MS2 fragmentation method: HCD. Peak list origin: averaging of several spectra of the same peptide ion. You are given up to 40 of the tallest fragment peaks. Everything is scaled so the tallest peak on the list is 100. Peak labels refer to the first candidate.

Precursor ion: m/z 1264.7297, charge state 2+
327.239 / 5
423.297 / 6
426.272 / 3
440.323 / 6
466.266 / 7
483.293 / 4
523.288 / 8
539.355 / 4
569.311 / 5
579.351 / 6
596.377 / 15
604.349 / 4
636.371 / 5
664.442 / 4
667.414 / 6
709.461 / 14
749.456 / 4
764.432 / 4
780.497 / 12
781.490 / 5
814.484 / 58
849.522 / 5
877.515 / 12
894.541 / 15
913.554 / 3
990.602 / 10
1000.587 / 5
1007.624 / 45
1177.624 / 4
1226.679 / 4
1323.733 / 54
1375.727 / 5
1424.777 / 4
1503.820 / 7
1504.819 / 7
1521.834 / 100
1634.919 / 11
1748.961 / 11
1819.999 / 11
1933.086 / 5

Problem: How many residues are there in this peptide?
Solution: A total of 24 residues.

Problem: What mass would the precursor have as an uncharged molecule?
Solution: It is 2527.445 Da, since (m/z − 1.00728) × 2 gives that value.

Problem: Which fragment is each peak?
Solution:
- 1521.834: y14
- 814.484: y7
- 1323.733: y12
- 1007.624: b10
- 596.377: b6
- 894.541: b9
- 709.461: b7
- 877.515: b9-NH3
- 780.497: b8
- 1748.961: y16
- 1819.999: y17
- 1634.919: y15
- 990.602: b10-NH3
- 1504.819: y14-NH3
- 1503.820: y14-H2O
- 579.351: b6-NH3
- 1000.587: y9
- 1933.086: y18
- 781.490: b8 isotope
- 569.311: PINML internal
- 604.349: y5
- 1424.777: y13
- 1226.679: y11
- 913.554: y8
- 426.272: LQLA internal

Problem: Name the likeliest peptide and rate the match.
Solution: AGLLLQLANLPTPPESVPINMLVK
Assignment confidence: 95%

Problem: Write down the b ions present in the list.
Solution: b6, b7, b8, b9 and b10.

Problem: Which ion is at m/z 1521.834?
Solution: Assignment for m/z 1521.834: y14, i.e. the last 14 residues (PTPPESVPINMLVK), charge 1+.